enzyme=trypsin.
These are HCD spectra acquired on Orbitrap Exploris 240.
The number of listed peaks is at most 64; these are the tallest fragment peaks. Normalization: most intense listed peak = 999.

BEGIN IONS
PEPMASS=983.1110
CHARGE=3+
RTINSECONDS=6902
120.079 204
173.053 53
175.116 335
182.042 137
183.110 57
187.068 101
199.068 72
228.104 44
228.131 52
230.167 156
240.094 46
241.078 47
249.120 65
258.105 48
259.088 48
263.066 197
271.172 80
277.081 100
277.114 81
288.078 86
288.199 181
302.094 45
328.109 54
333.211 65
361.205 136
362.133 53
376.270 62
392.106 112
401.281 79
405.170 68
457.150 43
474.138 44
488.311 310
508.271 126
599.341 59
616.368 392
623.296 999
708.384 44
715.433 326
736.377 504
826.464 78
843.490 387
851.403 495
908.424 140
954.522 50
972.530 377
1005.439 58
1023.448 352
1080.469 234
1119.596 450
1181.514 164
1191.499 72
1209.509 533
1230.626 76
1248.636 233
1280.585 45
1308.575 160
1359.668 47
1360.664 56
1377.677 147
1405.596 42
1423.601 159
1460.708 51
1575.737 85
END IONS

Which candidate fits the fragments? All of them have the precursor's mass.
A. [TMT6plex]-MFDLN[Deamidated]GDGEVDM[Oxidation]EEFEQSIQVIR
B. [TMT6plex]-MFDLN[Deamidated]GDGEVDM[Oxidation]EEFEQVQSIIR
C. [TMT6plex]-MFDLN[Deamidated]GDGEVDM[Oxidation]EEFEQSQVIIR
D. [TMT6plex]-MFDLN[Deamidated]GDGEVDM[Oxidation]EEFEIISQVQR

B; [TMT6plex]-MFDLN[Deamidated]GDGEVDM[Oxidation]EEFEQVQSIIR.

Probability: 99%
Labelled peaks: {"imm(F)": 120.079, "internal N[Deamidated]G": 173.053, "y1": 175.116, "internal GE": 187.068, "internal QV": 228.131, "intact tag": 230.167, "internal EQ-H2O": 240.094, "internal EE-H2O": 241.078, "internal EF-CO": 249.120, "internal EQ": 258.105, "internal EE": 259.088, "internal DM[Oxidation]": 263.066, "y2-NH3": 271.172, "internal M[Oxidation]E": 277.081, "internal EF": 277.114, "internal N[Deamidated]GD": 288.078, "y2": 288.199, "internal DGE": 302.094, "a1": 333.211, "b1": 361.205, "internal VDM[Oxidation]": 362.133, "internal DM[Oxidation]E": 392.106, "y3": 401.281, "internal FEQ": 405.170, "y4": 488.311, "b2": 508.271, "y5-NH3": 599.341, "y5": 616.368, "b3": 623.296, "a4": 708.384, "y6": 715.433, "b4": 736.377, "y7-NH3": 826.464, "y7": 843.490, "b5": 851.403, "b6": 908.424, "y8-H2O": 954.522, "y8": 972.530, "b7-H2O": 1005.439, "b7": 1023.448, "b8": 1080.469, "y9": 1119.596, "a9": 1181.514, "b9-H2O": 1191.499, "b9": 1209.509, "y10-H2O": 1230.626, "y10": 1248.636, "a10": 1280.585, "b10": 1308.575, "y11-H2O": 1359.668, "y11-H2O M+1": 1360.664, "y11": 1377.677, "b11-H2O": 1405.596, "b11": 1423.601, "y12-CH4SO": 1460.708, "y13-CH4SO": 1575.737}